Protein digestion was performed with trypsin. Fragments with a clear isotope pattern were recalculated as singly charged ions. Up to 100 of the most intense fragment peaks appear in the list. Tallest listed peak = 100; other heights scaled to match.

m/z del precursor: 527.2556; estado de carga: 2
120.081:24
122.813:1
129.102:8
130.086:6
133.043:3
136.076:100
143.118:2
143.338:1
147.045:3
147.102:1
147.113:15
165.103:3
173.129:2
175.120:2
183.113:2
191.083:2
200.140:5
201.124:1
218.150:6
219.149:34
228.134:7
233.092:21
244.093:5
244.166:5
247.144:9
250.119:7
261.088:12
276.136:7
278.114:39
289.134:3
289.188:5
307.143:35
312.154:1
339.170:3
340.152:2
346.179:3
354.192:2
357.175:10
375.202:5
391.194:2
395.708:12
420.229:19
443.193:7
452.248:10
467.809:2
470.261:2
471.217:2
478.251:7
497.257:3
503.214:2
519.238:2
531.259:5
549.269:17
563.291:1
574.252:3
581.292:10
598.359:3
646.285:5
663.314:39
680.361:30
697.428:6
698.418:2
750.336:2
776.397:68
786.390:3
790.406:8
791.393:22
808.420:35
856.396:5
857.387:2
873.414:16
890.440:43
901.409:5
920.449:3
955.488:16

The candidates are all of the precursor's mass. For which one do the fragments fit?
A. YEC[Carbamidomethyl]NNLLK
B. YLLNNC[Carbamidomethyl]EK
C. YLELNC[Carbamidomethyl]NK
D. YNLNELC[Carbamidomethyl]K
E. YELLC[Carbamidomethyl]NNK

(D)
How many b and y ions match? 3 for A, 2 for B, 2 for C, 9 for D and 3 for E.

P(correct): 99%
Labelled peaks: y1 = 147.11 | y2 = 307.14 | y3 = 420.23 | y4 = 549.27 | y5 = 663.31 | y6 = 776.40 | y7 = 890.44 | b2 = 278.11 | b3 = 391.19 | y1-H2O = 129.10 | y1-NH3 = 130.09 | y2-H2O = 289.13 | y4-H2O = 531.26 | y5-NH3 = 646.29 | y7-NH3 = 873.41 | b2-NH3 = 261.09 | a2 = 250.12 | internal NL-CO = 200.14 | internal NL = 228.13 | internal NE = 244.09 | internal LNE = 357.18 | internal LNEL = 470.26 | internal NLNE = 471.22 | C(cam) immonium = 133.04 | Y immonium = 136.08